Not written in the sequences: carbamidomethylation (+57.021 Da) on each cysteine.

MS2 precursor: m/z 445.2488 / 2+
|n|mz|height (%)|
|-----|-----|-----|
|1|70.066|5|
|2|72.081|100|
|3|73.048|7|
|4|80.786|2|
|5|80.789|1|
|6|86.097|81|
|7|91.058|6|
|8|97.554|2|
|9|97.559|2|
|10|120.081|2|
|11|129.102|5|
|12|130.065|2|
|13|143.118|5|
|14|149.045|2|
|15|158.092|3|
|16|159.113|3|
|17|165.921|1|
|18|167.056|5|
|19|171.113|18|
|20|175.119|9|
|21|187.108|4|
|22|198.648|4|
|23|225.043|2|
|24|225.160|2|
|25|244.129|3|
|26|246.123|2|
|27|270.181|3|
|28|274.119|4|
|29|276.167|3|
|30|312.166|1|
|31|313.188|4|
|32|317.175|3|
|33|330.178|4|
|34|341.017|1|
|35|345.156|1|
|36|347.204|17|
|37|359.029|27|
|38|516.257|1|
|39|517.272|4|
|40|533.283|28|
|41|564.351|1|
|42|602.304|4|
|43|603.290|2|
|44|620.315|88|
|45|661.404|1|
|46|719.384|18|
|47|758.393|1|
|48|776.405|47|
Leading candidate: LGVSWATR
P(correct): 99%
Share of listed intensity explained: 83%
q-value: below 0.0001
Protein: 14 kDa fatty acid-binding protein (P29498)
Protein positions: 23-30
Taxon: Schistosoma mansoni
What each peak is: 72.08 (imm V) | 86.10 (imm L/I) | 143.12 (a2) | 158.09 (y1-17) | 159.11 (internal VS-28) | 171.11 (b2) | 175.12 (y1) | 187.11 (internal VS) | 244.13 (internal GVS) | 246.12 (internal SW-28) | 270.18 (b3) | 274.12 (internal SW) | 276.17 (y2) | 330.18 (y3-17) | 345.16 (internal SWA) | 347.20 (y3) | 516.26 (y4-17) | 533.28 (y4) | 602.30 (y5-18) | 603.29 (y5-17) | 620.32 (y5) | 719.38 (y6) | 758.39 (y7-18) | 776.41 (y7)

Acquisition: Material from Schistosoma mansoni was analysed. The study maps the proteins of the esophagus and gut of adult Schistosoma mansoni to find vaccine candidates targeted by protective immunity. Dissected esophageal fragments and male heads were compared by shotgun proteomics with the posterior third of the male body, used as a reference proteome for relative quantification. Digestion protease: trypsin.